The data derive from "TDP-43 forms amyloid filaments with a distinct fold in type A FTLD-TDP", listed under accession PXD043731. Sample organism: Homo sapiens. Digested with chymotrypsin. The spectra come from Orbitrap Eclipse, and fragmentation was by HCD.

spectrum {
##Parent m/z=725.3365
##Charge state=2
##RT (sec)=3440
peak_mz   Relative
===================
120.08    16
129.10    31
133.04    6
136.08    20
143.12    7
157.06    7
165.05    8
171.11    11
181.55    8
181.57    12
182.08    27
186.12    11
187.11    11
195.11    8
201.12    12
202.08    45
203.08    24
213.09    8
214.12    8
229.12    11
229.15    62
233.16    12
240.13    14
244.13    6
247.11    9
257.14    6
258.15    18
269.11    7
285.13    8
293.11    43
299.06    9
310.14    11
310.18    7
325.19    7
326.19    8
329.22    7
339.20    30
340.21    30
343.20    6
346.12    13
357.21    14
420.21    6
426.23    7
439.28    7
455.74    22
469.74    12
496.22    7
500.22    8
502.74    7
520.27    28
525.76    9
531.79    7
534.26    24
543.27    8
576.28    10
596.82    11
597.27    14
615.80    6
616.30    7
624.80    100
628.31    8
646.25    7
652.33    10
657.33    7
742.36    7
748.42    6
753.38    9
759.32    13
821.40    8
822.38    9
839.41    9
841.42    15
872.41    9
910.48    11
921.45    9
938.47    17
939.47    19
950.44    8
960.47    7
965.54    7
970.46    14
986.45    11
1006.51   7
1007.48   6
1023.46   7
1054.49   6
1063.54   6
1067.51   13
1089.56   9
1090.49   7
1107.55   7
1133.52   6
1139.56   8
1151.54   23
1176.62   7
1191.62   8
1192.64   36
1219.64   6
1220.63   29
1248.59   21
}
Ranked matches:
- SNPPDWTKNVEY | 99%
Calculated monoisotopic mass: 1448.6572 Da; Error: +0.9 ppm; Share of listed intensity explained: 31%; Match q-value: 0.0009
Annotation: y1 +Y 182.08, y5 652.33, y6 +T 753.38, y7 +W 939.47, y8 +D 1054.49, y9 +P 1151.54, y9++ 576.28, y10 +P 1248.59, y10++ 624.80, b2 +SN 202.08, b10 1139.56, y2-H2O 293.11, y7-H2O 921.45, y9-H2O 1133.52, y10-H2O++ 615.80, y10-NH3++ 616.30, b9-NH3 1023.46, int(PPD) 310.14, int(PPDWT) 597.27, int(PDWTK) 628.31, int(PDWTKN) 742.36, imm. Y 136.08